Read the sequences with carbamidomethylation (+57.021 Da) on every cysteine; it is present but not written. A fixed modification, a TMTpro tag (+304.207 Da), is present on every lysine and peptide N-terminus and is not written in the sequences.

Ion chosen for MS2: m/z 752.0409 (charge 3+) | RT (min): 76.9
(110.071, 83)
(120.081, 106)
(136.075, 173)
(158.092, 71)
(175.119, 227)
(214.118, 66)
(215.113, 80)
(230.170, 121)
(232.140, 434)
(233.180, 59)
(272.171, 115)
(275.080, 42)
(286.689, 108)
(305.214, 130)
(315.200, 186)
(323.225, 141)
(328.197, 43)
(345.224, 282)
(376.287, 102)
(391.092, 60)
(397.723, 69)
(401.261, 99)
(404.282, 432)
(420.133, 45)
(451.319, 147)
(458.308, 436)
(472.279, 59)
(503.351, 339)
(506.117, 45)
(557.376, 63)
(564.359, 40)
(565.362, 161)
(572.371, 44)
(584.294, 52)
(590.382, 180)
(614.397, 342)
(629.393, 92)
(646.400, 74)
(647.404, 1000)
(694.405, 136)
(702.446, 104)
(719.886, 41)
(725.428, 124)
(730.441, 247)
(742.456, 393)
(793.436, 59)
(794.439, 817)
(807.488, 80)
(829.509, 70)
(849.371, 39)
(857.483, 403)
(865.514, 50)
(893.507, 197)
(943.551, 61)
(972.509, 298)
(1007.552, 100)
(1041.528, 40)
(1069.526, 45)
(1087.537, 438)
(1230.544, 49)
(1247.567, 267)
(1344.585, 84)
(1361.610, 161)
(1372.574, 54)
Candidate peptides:
  VVSGM[Oxidation]VNCN[Deamidated]DDQGVLLGR	99%
Formula: C86[13C]7H157N25[15N]2O33S2; Calculated monoisotopic mass: 2253.1054 Da; Precursor error: -2.0 ppm; Cleavages seen: 17 of 17; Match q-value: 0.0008; Protein match: Protein-glutamine gamma-glutamyltransferase 2 (TGM2, P21980); Position in protein: 223-240; Neutral mass: 2253.101 Da
Interpreted peaks: 158.092 y1-NH3 | 175.119 y1 | 214.118 internal-VN | 215.113 y2-NH3 | 232.140 y2 | 275.080 internal-NC | 305.214 intact tag | 328.197 y3-NH3 | 345.224 y3 | 376.287 a1 | 391.092 internal-CN[Deamidated]D | 404.282 b1 | 458.308 y4 | 503.351 b2 | 506.117 internal-CN[Deamidated]DD | 557.376 y5 | 572.371 b3-H2O | 590.382 b3 | 614.397 y6 | 629.393 b4-H2O | 647.404 b4 | 725.428 y7-NH3 | 730.441 b5-CH4SO | 742.456 y7 | 794.439 b5 | 829.509 b6-CH4SO | 857.483 y8 | 865.514 a6 | 893.507 b6 | 943.551 b7-CH4SO | 972.509 y9 | 1007.552 b7 | 1069.526 y10-H2O | 1087.537 y10 | 1230.544 y11-NH3 | 1247.567 y11 | 1344.585 y12-NH3 | 1361.610 y12

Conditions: The sample material stems from Homo sapiens. Proteolytic enzyme: trypsin. Fragmentation by HCD; spectra measured on Orbitrap Exploris 480.